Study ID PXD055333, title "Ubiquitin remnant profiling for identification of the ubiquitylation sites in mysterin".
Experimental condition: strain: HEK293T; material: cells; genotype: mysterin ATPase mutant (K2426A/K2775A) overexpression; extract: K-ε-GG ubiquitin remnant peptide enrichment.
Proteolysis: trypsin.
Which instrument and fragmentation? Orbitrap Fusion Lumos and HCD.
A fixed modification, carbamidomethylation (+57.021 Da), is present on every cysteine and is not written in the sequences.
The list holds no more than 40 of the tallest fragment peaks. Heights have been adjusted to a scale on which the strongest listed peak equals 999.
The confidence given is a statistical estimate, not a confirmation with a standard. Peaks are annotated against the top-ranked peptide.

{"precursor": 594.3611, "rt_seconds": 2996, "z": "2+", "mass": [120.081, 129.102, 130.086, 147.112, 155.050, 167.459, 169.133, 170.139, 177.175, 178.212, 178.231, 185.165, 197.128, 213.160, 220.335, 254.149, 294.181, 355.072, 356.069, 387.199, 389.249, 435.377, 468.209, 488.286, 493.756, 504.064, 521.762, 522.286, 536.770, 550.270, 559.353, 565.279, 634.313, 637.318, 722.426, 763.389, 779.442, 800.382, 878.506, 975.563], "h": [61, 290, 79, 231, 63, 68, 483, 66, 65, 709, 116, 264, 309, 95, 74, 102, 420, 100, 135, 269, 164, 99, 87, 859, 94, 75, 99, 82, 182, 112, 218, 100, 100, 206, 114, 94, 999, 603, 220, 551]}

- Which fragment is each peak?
  y1 +K at 147.112 | y2 +K(+114.04) at 389.249 | y4 +GI at 559.353 | y5 +Y at 722.426 | y6 +G at 779.442 | y7 +V at 878.506 | y8 +P at 975.563 | y8^2 at 488.286 | b2 +LV at 213.160 | y1-H2O at 129.102 | y1-NH3 at 130.086 | a2 at 185.165 | int(VP-CO) at 169.133 | int(VP) at 197.128 | int(PVG) at 254.149

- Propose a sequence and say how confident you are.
  LVPVGYGIK(+114.04)K - 99%

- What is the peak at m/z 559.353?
  mz=559.353; ion=y4; description=the last 4 residues (GIKK), charge 1+

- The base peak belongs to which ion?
  m/z 779.442 is identified as y6, representing the last 6 residues (GYGIKK), charge 1+.